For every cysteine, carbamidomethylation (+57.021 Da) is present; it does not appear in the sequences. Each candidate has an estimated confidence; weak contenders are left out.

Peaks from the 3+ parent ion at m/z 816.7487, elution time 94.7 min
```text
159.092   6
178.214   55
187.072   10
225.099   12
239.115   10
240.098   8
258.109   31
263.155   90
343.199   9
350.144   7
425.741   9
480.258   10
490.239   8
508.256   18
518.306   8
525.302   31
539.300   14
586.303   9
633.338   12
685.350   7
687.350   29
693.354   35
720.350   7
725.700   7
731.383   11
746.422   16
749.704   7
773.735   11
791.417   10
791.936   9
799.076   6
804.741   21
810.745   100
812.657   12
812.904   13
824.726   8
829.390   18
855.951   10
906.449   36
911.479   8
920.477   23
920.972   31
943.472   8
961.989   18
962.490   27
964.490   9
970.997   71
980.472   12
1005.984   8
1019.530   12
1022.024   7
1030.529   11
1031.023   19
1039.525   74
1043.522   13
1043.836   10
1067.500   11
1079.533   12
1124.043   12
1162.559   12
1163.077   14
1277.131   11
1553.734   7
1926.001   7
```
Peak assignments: y4 525.302, y4++ 263.155, y7++ 425.741, y9++ 539.300, y11++ 685.350, y14++ 855.951, y15++ 920.477, y16++ 970.997, y17++ 1039.525, y20+++ 773.735, b2 187.072, b3 258.109, b5 508.256, b9 980.472, b10 1079.533, y16-H2O++ 961.989, y17-H2O++ 1030.529, y17-NH3++ 1031.023, b3-H2O 240.098, b5-H2O 490.239, a5 480.258, prec-H2O+++ 810.745, internal HT 239.115, y15++ M+1 920.972, y16-H2O++ M+1 962.490
Best candidate: EGAIHTEELVYELNPLDHRGR (0.99)
Molecular formula: C106H166N32O35 | Calculated mass: 2447.2193 Da | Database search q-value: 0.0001 | Stretches of unproven order: E8-L9, Y11-E12, L13-N14, P15-D17, H18-R21

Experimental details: Origin (species): Macaca mulatta. The sample: material: depleted plasma; health: cortical injury of primary motor cortex; time: 14 days after injury (before second infusion). Digestion of the proteins employed trypsin. The measurements used Orbitrap Fusion Lumos as the mass spectrometer and HCD for fragmentation.